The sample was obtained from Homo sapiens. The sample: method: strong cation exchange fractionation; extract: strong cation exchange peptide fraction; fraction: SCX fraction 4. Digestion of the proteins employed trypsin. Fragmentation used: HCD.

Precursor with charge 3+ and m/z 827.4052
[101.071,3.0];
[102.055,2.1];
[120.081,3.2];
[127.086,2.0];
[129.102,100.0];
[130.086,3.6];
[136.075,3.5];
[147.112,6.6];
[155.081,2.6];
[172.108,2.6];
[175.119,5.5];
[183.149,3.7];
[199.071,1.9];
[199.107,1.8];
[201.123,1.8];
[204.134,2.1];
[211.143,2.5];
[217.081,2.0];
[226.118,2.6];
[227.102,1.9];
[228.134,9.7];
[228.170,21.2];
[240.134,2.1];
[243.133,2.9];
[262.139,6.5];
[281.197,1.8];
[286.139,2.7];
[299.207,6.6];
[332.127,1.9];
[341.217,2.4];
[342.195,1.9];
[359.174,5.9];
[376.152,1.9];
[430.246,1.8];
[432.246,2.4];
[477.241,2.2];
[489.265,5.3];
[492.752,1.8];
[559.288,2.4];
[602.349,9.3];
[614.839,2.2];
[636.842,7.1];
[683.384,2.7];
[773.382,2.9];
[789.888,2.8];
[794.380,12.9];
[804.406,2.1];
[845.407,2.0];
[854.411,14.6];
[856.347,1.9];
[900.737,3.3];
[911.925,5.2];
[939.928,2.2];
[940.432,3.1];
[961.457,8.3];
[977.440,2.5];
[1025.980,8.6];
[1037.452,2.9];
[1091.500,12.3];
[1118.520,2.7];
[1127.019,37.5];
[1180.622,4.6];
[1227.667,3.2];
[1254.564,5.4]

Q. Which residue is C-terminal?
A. Residue: lysine (K).

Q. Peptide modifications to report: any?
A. No reportable modification.

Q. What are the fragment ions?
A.
101.071,Q immonium
102.055,E immonium
129.102,y1-H2O
130.086,y1-NH3
136.075,Y immonium
147.112,y1
199.107,internal PT
211.143,b2-NH3
228.134,internal IGG
228.170,b2
262.139,y2
281.197,b3-H2O
286.139,internal DIG
299.207,b3
332.127,internal AME
341.217,internal IGGL
430.246,b4
432.246,y4
489.265,y5
559.288,b5
602.349,y6
773.382,b7
789.888,y14++
794.380,y21+++
804.406,y8
845.407,y15-H2O++
854.411,y15++
911.925,y16++
939.928,b16++
940.432,b16++ iso1
961.457,y17++
1025.980,y18++
1091.500,y19++
1127.019,y20++

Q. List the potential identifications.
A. VKAMEVDERPTEQYSDIGGLDK
Match probability: 99%